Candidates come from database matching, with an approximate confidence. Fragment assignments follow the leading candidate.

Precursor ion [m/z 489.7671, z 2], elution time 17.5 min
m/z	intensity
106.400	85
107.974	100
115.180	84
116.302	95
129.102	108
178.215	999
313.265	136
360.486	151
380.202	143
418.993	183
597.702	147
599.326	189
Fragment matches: 599.33 [y5], 380.20 [b2 +K[+114.0429]H], 129.10 [y1-H2O]
Peptide: K[+114.0429]HPHFAK (60%); another sequence or form (40%)

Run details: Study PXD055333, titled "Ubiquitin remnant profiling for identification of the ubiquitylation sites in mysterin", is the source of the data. Taxon: Homo sapiens. Conditions of this sample: strain: HEK293T; material: cells; genotype: mysterin ATPase mutant (K2426A/K2775A) overexpression; extract: K-ε-GG ubiquitin remnant peptide enrichment. The proteins had been digested by trypsin. Instrument used: Orbitrap Fusion Lumos. Fragmentation used: HCD.